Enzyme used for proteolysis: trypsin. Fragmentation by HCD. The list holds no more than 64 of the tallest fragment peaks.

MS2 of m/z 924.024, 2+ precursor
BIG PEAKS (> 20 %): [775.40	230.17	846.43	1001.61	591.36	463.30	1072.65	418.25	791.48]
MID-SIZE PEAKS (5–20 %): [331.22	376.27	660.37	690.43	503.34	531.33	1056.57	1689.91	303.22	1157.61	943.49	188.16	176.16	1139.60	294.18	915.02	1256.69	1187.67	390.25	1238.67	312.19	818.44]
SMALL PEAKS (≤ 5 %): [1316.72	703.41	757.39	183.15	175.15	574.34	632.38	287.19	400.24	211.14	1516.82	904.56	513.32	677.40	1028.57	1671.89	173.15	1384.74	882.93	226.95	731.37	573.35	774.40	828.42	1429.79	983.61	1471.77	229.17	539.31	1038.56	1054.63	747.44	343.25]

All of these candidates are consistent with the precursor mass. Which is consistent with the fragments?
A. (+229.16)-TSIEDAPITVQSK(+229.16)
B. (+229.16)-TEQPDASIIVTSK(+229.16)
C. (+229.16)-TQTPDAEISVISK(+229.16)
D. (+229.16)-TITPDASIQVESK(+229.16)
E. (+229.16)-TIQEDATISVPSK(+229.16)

Pick A, (+229.16)-TSIEDAPITVQSK(+229.16). Matches among the b and y ions: 24 for A, 6 for B, 6 for C, 7 for D and 6 for E.

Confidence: 0.99
Matched peaks:
- 775.40: b5
- 230.17: whole tag
- 846.43: b6
- 1001.61: y7
- 591.36: y3
- 463.30: y2
- 1072.65: y8
- 418.25: b2
- 791.48: y5
- 331.22: b1
- 376.27: y1
- 660.37: b4
- 690.43: y4
- 503.34: a3
- 531.33: b3
- 1056.57: b8
- 303.22: a1
- 1157.61: b9
- 943.49: b7
- 1139.60: b9-H2O
- 294.18: int PIT-H2O
- 915.02: parent-H2O++
- 1256.69: b10
- 1187.67: y9
- 390.25: a2
- 1238.67: b10-H2O
- 312.19: int PIT
- 818.44: a6
- 1316.72: y10
- 757.39: b5-H2O
- 183.15: int PI-CO
- 574.34: y3-NH3
- 632.38: a4
- 400.24: b2-H2O
- 211.14: int PI
- 1516.82: y12
- 904.56: y6
- 513.32: b3-H2O
- 1028.57: a8
- 1384.74: b11
- 573.35: y3-H2O
- 828.42: b6-H2O
- 1429.79: y11
- 983.61: y7-H2O
- 1471.77: b12
- 539.31: int PITVQ
- 1038.56: b8-H2O
- 1054.63: y8-H2O